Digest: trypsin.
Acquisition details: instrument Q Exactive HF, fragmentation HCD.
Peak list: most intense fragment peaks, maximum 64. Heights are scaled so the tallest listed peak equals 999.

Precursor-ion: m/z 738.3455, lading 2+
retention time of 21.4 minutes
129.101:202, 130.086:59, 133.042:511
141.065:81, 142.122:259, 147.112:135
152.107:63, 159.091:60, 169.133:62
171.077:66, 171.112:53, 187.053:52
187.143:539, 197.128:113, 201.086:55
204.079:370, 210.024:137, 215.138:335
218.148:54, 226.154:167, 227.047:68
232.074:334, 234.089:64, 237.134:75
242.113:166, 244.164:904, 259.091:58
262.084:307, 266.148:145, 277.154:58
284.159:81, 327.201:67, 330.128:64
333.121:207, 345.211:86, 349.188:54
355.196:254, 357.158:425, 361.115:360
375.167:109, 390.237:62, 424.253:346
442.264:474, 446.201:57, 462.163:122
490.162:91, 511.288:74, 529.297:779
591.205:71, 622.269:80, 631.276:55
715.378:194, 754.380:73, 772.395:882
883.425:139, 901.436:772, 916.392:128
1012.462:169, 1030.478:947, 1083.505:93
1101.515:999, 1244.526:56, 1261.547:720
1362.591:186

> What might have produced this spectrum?
ITC(+57.02)AEEGWSPTPK
Reliability: 99%

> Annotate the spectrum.
1101.515 (y10), 1030.478 (y9), 244.164 (y2), 772.395 (y7), 529.297 (y5), 901.436 (y8), 1261.547 (y11), 187.143 (a2), 133.042 (imm C(cam)), 442.264 (y4), 357.158 (b3-H2O), 204.079 (internal C(+57.02)A-CO), 361.115 (internal C(+57.02)AE), 424.253 (y4-H2O), 215.138 (b2), 232.074 (internal C(+57.02)A), 262.084 (internal TC(+57.02)), 333.121 (internal TC(+57.02)A), 129.101 (y1-H2O), 715.378 (y6), 1362.591 (y12), 1012.462 (y9-H2O), 226.154 (y2-H2O), 883.425 (y8-H2O), 147.112 (y1), 462.163 (internal TC(+57.02)AE), 197.128 (b2-H2O), 375.167 (b3), 1083.505 (y10-H2O), 345.211 (y3), 622.269 (y11-H2O++), 511.288 (y5-H2O), 754.380 (y7-H2O), 327.201 (y3-H2O), 330.128 (internal AEE), 234.089 (internal TC(+57.02)-CO), 159.091 (imm W), 130.086 (y1-NH3), 259.091 (internal EE), 446.201 (b4), 1244.526 (y11-NH3), 631.276 (y11++), 201.086 (internal AE), 349.188 (y6-H2O++)

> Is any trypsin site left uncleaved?
Missed sites: 0.

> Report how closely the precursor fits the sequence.
The theoretical m/z is 738.3454, which gives an error of +0.1 ppm.

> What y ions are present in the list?
y1, y2, y3, y4, y5, y6, y7, y8, y9, y10, y11 and y12.

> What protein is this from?
Complement factor H-related protein 2 (CFHR2, P36980), residues 70 to 82.